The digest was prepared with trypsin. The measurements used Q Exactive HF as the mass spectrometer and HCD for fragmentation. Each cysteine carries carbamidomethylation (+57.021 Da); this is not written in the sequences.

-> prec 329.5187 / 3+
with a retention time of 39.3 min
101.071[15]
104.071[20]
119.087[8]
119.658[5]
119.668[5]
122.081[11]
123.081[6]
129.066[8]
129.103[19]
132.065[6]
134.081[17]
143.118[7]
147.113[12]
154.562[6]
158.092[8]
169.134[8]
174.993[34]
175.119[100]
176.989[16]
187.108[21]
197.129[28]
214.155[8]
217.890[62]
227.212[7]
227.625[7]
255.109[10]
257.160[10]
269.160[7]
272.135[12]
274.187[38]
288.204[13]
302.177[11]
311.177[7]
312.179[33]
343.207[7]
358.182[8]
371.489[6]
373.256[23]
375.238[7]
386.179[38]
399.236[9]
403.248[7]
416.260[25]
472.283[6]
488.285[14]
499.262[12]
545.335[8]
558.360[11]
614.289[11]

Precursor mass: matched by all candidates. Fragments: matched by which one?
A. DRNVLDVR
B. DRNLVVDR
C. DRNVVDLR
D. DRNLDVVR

Answer: D
Matches (b and y ions) = 4 for A, 5 for B, 4 for C and 8 for D.

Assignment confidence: 0.99
Marked peaks: 158.092 y1-NH3, 175.119 y1, 255.109 b2-NH3, 257.160 y2-NH3, 272.135 b2, 274.187 y2, 358.182 a3, 373.256 y3, 386.179 b3, 488.285 y4, 499.262 b4, 614.289 b5